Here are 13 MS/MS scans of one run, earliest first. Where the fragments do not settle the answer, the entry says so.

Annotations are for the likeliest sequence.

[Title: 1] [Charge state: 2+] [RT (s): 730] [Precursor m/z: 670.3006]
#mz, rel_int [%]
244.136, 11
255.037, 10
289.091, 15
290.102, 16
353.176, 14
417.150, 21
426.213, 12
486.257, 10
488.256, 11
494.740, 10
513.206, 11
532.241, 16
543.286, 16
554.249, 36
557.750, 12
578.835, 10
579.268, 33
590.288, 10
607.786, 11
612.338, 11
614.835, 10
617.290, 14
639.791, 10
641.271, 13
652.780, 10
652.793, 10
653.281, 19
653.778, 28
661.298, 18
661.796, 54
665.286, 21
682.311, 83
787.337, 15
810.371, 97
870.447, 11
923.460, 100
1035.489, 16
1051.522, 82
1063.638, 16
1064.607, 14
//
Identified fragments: 244.14 y2-H2O; 417.15 b3; 513.21 b4-NH3; 554.25 y4; 590.29 y9^2+; 641.27 b5-NH3; 661.30 precursor-H2O^2+; 661.80 precursor-NH3^2+; 665.29 y5-NH3; 682.31 y5; 810.37 y6; 923.46 y7; 1051.52 y8
Shortlist:
1. C[Carbamidomethyl]QQLQQEYSR, probability 99%
Modifications: carbamidomethylation on C1 | Bond coverage: 6 of 9

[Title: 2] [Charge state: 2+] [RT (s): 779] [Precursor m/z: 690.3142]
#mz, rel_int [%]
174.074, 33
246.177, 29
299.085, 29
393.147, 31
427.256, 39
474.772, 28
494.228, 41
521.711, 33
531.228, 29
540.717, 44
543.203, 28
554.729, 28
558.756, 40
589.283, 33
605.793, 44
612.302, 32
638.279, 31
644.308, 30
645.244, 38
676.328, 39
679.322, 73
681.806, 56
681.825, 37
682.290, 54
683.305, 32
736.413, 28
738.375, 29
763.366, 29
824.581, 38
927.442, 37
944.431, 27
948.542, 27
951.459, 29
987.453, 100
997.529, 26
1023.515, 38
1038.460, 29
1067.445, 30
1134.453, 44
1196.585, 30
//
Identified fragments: 246.18 y2; 393.15 b3; 494.23 y9^2+; 558.76 y10-H2O^2+; 763.37 y7; 987.45 y9; 1134.45 b10
Shortlist:
1. NMFHSC[Carbamidomethyl]TGQAVK, probability 90%
Modifications: carbamidomethylation on C6 | Bond coverage: 3 of 11

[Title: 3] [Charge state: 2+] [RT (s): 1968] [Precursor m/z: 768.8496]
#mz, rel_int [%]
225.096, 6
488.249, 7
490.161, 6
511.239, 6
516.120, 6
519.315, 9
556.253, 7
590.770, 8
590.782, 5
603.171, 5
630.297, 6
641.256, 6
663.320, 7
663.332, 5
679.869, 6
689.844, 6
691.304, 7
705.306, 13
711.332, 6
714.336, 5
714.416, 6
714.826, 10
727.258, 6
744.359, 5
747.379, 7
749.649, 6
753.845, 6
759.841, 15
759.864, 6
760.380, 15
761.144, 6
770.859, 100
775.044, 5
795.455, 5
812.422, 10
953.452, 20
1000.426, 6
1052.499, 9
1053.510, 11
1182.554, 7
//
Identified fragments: 225.10 b2; 691.30 y12-H2O^2+; 759.84 precursor-H2O^2+; 953.45 y8; 1052.50 y9; 1053.51 y9 13C
Shortlist:
1. HSMEVGVC[Carbamidomethyl]VEAYR, probability 90%
Modifications: carbamidomethylation on C8 | Bond coverage: 3 of 12

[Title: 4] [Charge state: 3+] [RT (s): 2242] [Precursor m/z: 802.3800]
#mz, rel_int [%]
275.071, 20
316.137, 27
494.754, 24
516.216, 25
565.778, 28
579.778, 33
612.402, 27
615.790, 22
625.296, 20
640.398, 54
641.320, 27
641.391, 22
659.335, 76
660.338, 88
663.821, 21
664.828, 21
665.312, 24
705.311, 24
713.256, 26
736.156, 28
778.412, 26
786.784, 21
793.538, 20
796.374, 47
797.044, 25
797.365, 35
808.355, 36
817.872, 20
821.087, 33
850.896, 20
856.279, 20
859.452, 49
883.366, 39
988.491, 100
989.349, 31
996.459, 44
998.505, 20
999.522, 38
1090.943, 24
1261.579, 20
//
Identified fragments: 494.75 y9^2+; 579.78 b10^2+; 615.79 y11-NH3^2+; 640.40 b6; 641.32 y6-H2O; 659.34 y6; 796.37 precursor-H2O^3+; 808.36 b14-H2O^2+; 859.45 y8; 883.37 y15^2+; 988.49 y9; 996.46 y17^2+; 998.51 b9
Shortlist:
1. KGDILLDENC[Carbamidomethyl]C[Carbamidomethyl]VESLPDKDGK, probability 90%
Modifications: carbamidomethylation on C10 and carbamidomethylation on C11 | Bond coverage: 7 of 20

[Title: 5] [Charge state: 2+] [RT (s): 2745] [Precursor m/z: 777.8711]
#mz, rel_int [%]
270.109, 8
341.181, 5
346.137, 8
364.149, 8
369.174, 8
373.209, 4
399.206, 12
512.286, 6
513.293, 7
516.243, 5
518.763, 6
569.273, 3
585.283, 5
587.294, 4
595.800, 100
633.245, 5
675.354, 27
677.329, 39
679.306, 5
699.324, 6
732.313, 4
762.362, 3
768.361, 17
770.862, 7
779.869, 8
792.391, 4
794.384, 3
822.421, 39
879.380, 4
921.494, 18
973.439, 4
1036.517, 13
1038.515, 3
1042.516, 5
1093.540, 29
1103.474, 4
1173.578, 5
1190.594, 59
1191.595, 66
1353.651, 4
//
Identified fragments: 587.29 y11-NH3^2+; 595.80 y11^2+; 677.33 y12^2+; 792.39 b7; 1173.58 y11-NH3; 1190.59 y11; 1191.60 y11 13C; 1353.65 y12
Shortlist:
1. SNYNLTVEVTDGSR, probability 30%
2. something unlisted, probability 70%

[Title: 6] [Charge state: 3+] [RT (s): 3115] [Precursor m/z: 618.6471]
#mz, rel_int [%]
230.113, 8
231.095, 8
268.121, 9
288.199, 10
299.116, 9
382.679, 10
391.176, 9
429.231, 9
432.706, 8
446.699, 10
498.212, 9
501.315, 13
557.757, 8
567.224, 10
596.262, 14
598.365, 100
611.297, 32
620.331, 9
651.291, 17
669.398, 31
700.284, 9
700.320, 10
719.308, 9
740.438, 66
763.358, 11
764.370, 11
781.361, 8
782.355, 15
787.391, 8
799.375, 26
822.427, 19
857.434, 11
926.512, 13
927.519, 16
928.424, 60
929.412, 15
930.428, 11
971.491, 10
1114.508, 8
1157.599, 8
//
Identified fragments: 231.10 int TE; 288.20 y2; 498.21 b4; 501.32 y4; 557.76 b9^2+; 598.37 y5; 611.30 b5; 669.40 y6; 740.44 y7; 781.36 b7-H2O; 782.36 b7-NH3; 799.38 b7; 926.51 y8; 928.42 b8; 1114.51 b9
Shortlist:
1. HNVM[Oxidation]ISTEWAAPNVLR, probability 99%
Modifications: oxidation on M4 | Bond coverage: 9 of 15

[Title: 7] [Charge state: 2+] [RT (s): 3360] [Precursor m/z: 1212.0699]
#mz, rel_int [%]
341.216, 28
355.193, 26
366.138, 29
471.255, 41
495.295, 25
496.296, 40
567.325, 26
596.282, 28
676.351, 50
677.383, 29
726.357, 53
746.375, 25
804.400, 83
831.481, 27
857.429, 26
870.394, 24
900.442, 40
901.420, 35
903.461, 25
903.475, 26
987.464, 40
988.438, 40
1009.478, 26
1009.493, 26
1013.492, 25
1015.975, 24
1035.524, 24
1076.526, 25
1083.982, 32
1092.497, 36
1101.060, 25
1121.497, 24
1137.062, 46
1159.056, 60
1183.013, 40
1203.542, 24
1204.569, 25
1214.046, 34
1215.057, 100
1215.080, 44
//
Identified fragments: 495.30 b5-H2O; 676.35 y5; 726.36 b7-H2O; 804.40 y6; 900.44 b9-H2O; 901.42 b9-NH3; 903.48 y7; 987.46 b10-H2O; 988.44 b10-NH3; 1092.50 b11; 1203.54 precursor-NH3^2+
Shortlist:
1. IANTLAC[Carbamidomethyl]SSSSPAEMVQC[Carbamidomethyl]LQQK, probability 60%
2. something unlisted, probability 40%

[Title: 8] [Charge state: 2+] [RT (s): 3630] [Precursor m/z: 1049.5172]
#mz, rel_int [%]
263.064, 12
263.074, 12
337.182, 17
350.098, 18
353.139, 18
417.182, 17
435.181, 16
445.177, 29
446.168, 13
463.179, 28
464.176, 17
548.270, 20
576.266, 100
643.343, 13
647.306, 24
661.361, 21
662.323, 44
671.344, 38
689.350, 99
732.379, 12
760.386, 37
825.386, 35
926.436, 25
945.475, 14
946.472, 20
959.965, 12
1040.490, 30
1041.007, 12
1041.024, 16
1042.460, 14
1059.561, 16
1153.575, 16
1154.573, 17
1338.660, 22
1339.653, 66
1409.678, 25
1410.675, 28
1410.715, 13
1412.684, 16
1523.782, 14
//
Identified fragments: 263.07 b2; 350.10 b3; 445.18 b4-H2O; 463.18 b4; 548.27 a5; 576.27 b5; 662.32 y5; 671.34 b6-H2O; 689.35 b6; 760.39 b7; 825.39 y6; 926.44 y7; 945.48 b9; 1040.49 y8; 1041.01 precursor-NH3^2+; 1153.58 y9; 1154.57 b11-H2O; 1338.66 y11; 1409.68 y12; 1410.68 y12 13C
Shortlist:
1. M[Oxidation]DSLLIAGQINTYC[Carbamidomethyl]QNIK, probability 99%
Modifications: oxidation on M1 and carbamidomethylation on C14 | Bond coverage: 11 of 17

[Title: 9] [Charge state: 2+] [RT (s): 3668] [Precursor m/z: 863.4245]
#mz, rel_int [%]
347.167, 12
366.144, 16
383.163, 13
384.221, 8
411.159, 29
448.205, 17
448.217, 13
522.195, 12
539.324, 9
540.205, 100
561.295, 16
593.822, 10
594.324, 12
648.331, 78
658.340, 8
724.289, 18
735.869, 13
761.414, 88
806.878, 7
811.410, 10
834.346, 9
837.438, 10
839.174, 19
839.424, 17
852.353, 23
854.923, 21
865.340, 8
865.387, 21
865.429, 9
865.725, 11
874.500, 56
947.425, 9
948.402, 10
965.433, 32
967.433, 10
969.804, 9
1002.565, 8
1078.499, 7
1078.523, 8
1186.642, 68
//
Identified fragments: 347.17 y3; 411.16 b4; 448.22 y4; 522.20 b5-H2O; 540.21 b5; 561.30 y5; 593.82 y11^2+; 594.32 y11^2+ 13C; 648.33 y6; 658.34 y12^2+; 724.29 b7; 761.41 y7; 834.35 b8-H2O; 852.35 b8; 854.92 precursor-NH3^2+; 874.50 y8; 947.43 b9-H2O; 948.40 b9-NH3; 965.43 b9; 1002.57 y9; 1078.52 b10; 1186.64 y11
Shortlist:
1. [Gln->pyro-Glu]-QQGNEPSQILSLTGDR, probability 99%
Modifications: cyclisation to pyroglutamate on the N-terminus | Bond coverage: 9 of 15

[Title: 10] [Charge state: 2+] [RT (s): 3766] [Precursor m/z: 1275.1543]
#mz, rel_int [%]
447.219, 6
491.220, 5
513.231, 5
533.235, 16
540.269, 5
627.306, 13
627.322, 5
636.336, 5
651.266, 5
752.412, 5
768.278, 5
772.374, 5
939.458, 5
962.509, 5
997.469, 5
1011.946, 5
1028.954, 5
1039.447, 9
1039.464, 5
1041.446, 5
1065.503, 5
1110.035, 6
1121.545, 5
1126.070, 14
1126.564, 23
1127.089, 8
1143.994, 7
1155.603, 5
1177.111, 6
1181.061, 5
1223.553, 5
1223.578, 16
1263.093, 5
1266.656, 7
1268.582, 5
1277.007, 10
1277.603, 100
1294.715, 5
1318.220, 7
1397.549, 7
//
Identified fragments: 533.24 y4; 540.27 b6; 627.31 b7; 772.37 y7; 1126.07 y22^2+; 1126.56 y22^2+ 13C; 1266.66 precursor-NH3^2+; 1294.72 b14
Shortlist:
1. AQVPGSSPGLLSLSLNQQPAAPEC[Carbamidomethyl]K, probability 90%
Modifications: carbamidomethylation on C24 | Bond coverage: 6 of 24

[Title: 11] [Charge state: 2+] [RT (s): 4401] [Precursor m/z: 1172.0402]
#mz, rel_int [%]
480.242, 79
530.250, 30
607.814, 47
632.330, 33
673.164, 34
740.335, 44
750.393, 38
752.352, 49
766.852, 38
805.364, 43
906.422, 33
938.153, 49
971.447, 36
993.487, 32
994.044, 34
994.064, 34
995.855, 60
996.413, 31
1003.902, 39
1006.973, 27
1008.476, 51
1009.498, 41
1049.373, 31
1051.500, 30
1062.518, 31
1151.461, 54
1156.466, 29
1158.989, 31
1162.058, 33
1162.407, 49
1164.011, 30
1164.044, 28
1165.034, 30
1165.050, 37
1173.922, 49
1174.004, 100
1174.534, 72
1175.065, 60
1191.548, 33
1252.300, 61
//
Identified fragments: 480.24 y4; 971.45 y8; 1006.97 y17^2+
Shortlist:
1. ENSPFLNNVEVEQESFFEGK, probability 60%
2. something unlisted, probability 40%

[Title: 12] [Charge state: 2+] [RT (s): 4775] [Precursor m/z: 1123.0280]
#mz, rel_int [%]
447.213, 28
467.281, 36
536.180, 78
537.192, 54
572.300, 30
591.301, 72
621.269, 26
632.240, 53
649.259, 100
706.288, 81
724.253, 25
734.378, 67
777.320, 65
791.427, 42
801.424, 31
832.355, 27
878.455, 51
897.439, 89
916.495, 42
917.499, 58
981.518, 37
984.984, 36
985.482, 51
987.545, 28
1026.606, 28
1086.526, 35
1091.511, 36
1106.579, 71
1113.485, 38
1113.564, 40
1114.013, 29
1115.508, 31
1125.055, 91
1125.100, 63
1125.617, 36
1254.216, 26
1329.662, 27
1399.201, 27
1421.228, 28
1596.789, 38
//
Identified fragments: 536.18 b4; 591.30 y5; 621.27 a5; 632.24 b5-NH3; 649.26 b5; 706.29 b6; 777.32 b7; 791.43 y7; 878.46 y8; 984.98 y18^2+; 985.48 y18^2+ 13C; 1106.58 y10; 1114.01 precursor-H2O^2+; 1596.79 y15
Shortlist:
1. M[Oxidation]EQMLGAFQSDLSSISSEIR, probability 65%
2. MEQM[Oxidation]LGAFQSDLSSISSEIR, probability 25%
The site of the modification is ambiguous.

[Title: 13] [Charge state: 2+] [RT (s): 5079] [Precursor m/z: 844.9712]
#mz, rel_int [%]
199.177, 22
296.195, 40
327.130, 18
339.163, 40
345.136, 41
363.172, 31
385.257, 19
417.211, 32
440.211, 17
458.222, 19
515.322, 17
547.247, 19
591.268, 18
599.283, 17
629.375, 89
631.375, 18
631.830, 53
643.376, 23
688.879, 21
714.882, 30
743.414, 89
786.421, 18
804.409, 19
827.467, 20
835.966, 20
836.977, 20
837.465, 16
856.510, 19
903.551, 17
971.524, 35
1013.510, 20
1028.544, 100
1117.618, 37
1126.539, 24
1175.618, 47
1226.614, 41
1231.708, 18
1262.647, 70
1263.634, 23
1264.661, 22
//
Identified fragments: 199.18 a2; 296.20 b3-H2O; 385.26 y3; 440.21 int DLNP; 629.38 y5; 631.83 y11^2+; 643.38 b6-H2O; 743.41 y6; 835.97 precursor-H2O^2+; 856.51 y7; 971.52 y8; 1028.54 y9; 1175.62 y10; 1262.65 y11
Shortlist:
1. LISISFGDLNPFPLR, probability 99%
Modifications: none | Bond coverage: 8 of 14

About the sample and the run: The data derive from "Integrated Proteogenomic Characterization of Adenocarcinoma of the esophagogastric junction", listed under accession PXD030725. Derived from Homo sapiens. The sample: material: esophagogastric junction tissue. Peptides were generated by digestion with trypsin. Spectra from autoflex.